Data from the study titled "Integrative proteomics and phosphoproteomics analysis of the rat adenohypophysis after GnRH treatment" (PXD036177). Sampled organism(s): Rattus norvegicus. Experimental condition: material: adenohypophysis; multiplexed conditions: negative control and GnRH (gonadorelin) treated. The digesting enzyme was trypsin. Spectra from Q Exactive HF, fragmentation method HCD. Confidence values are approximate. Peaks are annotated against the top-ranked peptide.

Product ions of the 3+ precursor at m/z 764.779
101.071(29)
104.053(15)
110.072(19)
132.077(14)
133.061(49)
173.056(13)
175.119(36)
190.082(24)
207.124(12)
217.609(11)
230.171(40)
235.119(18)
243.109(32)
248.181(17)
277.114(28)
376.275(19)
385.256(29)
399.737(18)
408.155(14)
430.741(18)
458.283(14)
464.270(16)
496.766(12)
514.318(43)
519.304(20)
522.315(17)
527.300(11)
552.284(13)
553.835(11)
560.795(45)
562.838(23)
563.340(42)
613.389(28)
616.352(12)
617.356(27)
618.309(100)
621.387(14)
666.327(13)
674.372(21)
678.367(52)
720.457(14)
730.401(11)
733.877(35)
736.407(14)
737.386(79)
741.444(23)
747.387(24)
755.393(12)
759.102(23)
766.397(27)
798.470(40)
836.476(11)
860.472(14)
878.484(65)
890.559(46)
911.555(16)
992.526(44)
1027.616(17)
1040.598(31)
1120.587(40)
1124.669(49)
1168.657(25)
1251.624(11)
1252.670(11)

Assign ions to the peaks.
175.119 is y1, 385.256 is y3, 522.315 is y4, 621.387 is y5, 720.457 is y6, 890.559 is y8, 1027.616 is y9, 1124.669 is y10, 562.838 is y10++, 514.318 is b3, 613.389 is b4, 741.444 is b5, 798.470 is b6, 911.555 is b7, 1040.598 is b8, 1168.657 is b9, 730.401 is b12++, 836.476 is b14++, 759.102 is prec-NH3+++, 101.071 is imm. Q, 110.072 is imm. H, 230.171 is tag ion

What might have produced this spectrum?
[TMT6plex]-NAVVQGLEQPHGLVVHPLR [firm]

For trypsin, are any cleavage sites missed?
The peptide contains none.

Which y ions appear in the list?
y1, y3, y4, y5, y6, y8, y9 and y10.

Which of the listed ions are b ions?
b3, b4, b5, b6, b7, b8, b9, b12 and b14.

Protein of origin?
Prolow-density lipoprotein receptor-related protein 1 (Lrp1, G3V928), residues 1696 to 1714.